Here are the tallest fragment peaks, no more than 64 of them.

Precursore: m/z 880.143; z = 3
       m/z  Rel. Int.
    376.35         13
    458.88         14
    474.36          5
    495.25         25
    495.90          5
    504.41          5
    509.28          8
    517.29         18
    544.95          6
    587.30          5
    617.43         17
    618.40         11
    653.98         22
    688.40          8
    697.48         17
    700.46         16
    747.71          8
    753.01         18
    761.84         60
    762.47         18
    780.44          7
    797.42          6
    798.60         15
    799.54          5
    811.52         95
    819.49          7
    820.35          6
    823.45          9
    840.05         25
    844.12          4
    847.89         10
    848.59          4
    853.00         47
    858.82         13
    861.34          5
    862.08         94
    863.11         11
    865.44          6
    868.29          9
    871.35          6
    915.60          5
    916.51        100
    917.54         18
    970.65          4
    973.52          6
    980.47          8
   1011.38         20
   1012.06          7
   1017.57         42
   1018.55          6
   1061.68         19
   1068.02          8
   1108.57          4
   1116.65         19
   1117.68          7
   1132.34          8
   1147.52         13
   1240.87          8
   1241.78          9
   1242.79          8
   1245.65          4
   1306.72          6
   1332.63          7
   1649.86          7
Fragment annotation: 376.35 [y1]; 458.88 [y6^2+]; 495.25 [b5^2+]; 504.41 [y2]; 509.28 [y7^2+]; 517.29 [b3]; 544.95 [b6^2+]; 617.43 [y3]; 653.98 [b8^2+]; 688.40 [b9-H2O^2+]; 697.48 [b9^2+]; 753.01 [b10-H2O^2+]; 761.84 [b10^2+]; 811.52 [b11^2+]; 819.49 [y5]; 853.00 [b12-H2O^2+]; 862.08 [b12^2+]; 916.51 [y6]; 917.54 [y6 isotope]; 1011.38 [b15^2+]; 1017.57 [y7]; 1018.55 [y7 isotope]; 1061.68 [y15^2+]; 1068.02 [b16^2+]; 1116.65 [y8]; 1117.68 [y8 isotope]; 1132.34 [b17^2+]; 1147.52 [y17^2+]; 1245.65 [y9]; 1306.72 [b8]; 1332.63 [y10]; 1649.86 [y13]
Sequence: [TMT6plex]-DGDK[TMT6plex]DVFASEVTPSDLQK[TMT6plex]
Match confidence: firm
Other possibilities: nothing close
Calculated monoisotopic mass: 2637.4106 Da
Share of listed intensity explained: 74%
Backbone bonds with an ion: 13 of 17
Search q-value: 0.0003
From protein: Protein ELYS (AHCTF1, Q8WYP5)
Position in protein: 1358-1375
Protein's organism: Homo sapiens
Precursor neutral mass: 2637.407 Da
Stretches of unproven order: G2-D3, K4-D5, F7-A8, S14-D15

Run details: The origin of the sample is Homo sapiens. Sample conditions: fraction: 18. The digestion used trypsin. Instrument: Orbitrap Fusion Lumos, CID. Low-resolution MS/MS; allow 0.5 m/z on fragment masses.